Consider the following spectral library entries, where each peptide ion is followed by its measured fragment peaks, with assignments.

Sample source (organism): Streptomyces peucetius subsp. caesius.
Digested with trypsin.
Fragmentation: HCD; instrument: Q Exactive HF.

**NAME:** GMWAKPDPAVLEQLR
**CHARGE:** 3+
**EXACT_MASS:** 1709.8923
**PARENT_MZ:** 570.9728
#mz;I;Ion
1137.630;27;y10
1053.513;8;b10
992.506;6;
954.452;28;b9
925.549;42;y8
878.475;26;
843.419;12;
828.487;10;y7
786.361;23;b7
765.392;46;
757.458;58;y6
744.347;6;
742.392;6;
671.366;6;
658.388;100;y5
618.321;53;
547.284;12;
545.304;71;y4
528.287;8;
527.287;7;
509.270;12;
477.252;8;
446.189;20;b4
418.243;10;
416.263;35;y3
399.237;6;y3-NH3
385.251;5;
381.175;9;PDPA internal
375.201;9;
375.148;16;b3
371.190;7;
353.182;6;
341.182;7;KPD internal
330.181;10;
301.514;20;
288.202;9;y2
271.178;10;y2-NH3
268.168;12;PAV internal
262.119;63;
245.092;17;
243.135;7;LE internal
234.124;6;
233.167;7;
217.098;15;
215.138;11;LE-CO internal
213.159;6;VL internal
213.086;10;PD internal
200.140;18;AK internal
189.070;10;b2
187.088;6;
187.071;6;
186.124;6;
185.165;18;VL-CO internal
183.150;8;
175.119;44;y1
169.098;12;PA internal
161.074;23;a2
159.092;67;Imm-W
158.093;12;y1-NH3
157.134;13;
136.076;12;
132.081;7;
129.102;71;
120.081;73;
Assignment confidence: 0.99

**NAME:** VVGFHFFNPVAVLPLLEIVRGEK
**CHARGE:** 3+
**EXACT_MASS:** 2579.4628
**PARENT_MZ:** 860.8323
#mz;I;Ion
1436.869;9;y13
1427.767;4;b13
1365.833;6;y12
1315.696;12;
1314.707;11;b12
1266.781;9;y11
1215.633;21;b11
1184.630;8;
1153.699;100;y10
1144.593;7;b10
1136.658;5;y10-NH3
1116.567;6;
1057.623;4;
1056.633;8;y9
1045.544;3;b9
1026.592;7;
1025.604;14;
1019.513;4;
1017.495;4;
974.509;5;
948.474;36;b8
944.549;6;
943.560;15;y8
931.460;3;b8-NH3
903.457;5;
862.447;4;
849.396;4;
834.424;5;b7
831.465;3;
830.480;12;y7
821.525;4;
750.342;4;
703.390;3;
701.428;8;y6
687.363;5;b6
632.347;3;
608.319;12;b11++
594.321;5;
588.349;5;y5
577.354;17;y10++
572.801;7;b10++
559.794;6;
558.798;26;
550.282;6;
540.286;4;b5
523.267;20;b9++
514.751;4;b9-NH3++
512.298;3;a5
510.274;3;
509.758;4;
509.263;7;
474.739;8;b8++
473.730;3;
324.228;5;LPL internal
315.166;5;y3-H2O
301.495;4;
268.165;5;PVA internal
243.133;3;LE internal
213.087;4;
211.145;15;LP internal
201.123;3;
199.145;3;b2
197.128;5;PV internal
183.150;16;LP-CO internal
Assignment confidence: 0.99